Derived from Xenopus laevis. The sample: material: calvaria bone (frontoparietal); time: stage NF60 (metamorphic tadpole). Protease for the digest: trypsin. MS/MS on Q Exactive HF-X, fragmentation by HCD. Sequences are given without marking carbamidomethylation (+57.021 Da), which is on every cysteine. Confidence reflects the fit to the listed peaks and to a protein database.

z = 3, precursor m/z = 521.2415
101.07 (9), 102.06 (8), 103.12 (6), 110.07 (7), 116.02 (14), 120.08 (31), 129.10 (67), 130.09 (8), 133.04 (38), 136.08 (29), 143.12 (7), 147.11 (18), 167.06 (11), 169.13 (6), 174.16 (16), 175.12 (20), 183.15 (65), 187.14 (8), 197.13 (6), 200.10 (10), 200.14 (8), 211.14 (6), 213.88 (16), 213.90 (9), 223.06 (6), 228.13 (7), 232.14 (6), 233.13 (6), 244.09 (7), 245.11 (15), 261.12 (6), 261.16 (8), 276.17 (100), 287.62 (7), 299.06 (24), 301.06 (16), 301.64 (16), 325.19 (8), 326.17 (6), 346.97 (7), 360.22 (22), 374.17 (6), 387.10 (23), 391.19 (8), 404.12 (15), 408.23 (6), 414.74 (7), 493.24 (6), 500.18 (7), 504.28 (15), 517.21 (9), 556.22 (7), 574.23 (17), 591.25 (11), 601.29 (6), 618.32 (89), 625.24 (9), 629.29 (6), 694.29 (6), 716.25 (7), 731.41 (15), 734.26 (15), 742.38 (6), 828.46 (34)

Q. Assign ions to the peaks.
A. y1 = 175.12; y2 = 276.17; y3 = 391.19; y4 = 504.28; y5 = 618.32; y6 = 731.41; y7 = 828.46; y7(2+) = 414.74; b2 = 244.09; b3 = 404.12; b4 = 517.21; b5 = 574.23; b6 = 734.26; y3-NH3 = 374.17; y5-NH3 = 601.29; b3-NH3 = 387.10; b4-NH3 = 500.18; b5-H2O = 556.22; b6-H2O = 716.25; a1 = 101.07; int. PI-CO = 183.15; int. IN-CO = 200.14; int. PI = 211.14; int. IN = 228.13; int. PIN = 325.19; imm. C(cam) = 133.04

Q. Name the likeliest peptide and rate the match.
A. QDCLGCPINLDTR
Chance of being right: 99%
Lower-ranked matches: -